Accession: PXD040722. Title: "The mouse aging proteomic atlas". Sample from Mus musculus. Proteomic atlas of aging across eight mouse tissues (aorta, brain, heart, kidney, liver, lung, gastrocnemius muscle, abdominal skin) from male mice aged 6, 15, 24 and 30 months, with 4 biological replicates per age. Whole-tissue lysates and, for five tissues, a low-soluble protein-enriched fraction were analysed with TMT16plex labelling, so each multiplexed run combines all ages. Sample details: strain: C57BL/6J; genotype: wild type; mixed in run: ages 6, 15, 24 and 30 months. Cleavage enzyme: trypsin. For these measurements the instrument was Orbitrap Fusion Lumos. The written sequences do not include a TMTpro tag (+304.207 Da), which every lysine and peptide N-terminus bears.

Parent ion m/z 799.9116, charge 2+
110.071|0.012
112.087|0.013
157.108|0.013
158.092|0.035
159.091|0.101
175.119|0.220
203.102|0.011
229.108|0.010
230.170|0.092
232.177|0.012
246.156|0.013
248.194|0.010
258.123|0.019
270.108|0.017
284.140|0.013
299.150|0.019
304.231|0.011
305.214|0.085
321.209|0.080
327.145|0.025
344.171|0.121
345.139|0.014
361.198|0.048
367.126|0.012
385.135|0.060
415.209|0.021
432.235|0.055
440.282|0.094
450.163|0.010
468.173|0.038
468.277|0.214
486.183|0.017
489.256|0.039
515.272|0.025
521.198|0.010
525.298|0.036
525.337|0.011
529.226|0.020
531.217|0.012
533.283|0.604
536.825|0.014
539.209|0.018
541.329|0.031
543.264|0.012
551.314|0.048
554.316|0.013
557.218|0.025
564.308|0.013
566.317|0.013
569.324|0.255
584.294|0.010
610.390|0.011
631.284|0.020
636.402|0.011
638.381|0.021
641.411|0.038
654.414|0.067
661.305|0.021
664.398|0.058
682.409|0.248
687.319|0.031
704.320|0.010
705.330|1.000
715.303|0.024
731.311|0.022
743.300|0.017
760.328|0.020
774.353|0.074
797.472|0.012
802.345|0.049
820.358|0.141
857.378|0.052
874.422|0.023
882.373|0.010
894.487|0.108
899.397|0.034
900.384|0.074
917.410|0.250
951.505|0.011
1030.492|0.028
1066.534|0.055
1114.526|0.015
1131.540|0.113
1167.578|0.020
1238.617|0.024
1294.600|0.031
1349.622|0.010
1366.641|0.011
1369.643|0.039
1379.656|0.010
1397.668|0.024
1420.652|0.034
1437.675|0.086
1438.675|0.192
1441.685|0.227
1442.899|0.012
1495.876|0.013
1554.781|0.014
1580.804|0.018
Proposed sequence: YTLPN[+0.9840]GDTAWR
Assignment confidence: 99%
Modifications: deamidation on N5 | Molecular formula: C66[13C]7H108N16[15N]2O22 | Monoisotopic mass: 1597.8061 Da | Source protein: von Willebrand factor A domain-containing protein 8 (Vwa8, Q8CC88) | Protein positions: 486-496 | Taxon: Mus musculus | Measured neutral mass: 1597.809 Da | Residues the ladder does not order: none
Peak identities: {"imm(R-NH3)": 112.087, "y(1)-H2O": 157.108, "y(1)-NH3": 158.092, "imm(W)": 159.091, "y(1)": 175.119, "internal AW": 258.123, "internal PN[+0.9840]G": 270.108, "intact tag": 305.214, "y(2)-NH3": 344.171, "internal GDTA": 345.139, "y(2)": 361.198, "internal PN[+0.9840]GD": 385.135, "y(3)-NH3": 415.209, "y(3)": 432.235, "a(1)": 440.282, "b(1)": 468.277, "internal PN[+0.9840]GDT": 486.183, "y(4)-H2O": 515.272, "y(4)": 533.283, "a(2)": 541.329, "b(2)-H2O": 551.314, "internal PN[+0.9840]GDTA": 557.218, "b(2)": 569.324, "y(5)-NH3": 631.284, "a(3)": 654.414, "b(3)-H2O": 664.398, "b(3)": 682.409, "y(6)-H2O": 687.319, "y(6)": 705.330, "y(7)-H2O": 802.345, "y(7)": 820.358, "b(5)": 894.487, "y(8)-H2O": 899.397, "y(8)-NH3": 900.384, "y(8)": 917.410, "b(6)": 951.505, "y(9)": 1030.492, "b(7)": 1066.534, "y(10)": 1131.540, "b(8)": 1167.578, "b(9)": 1238.617}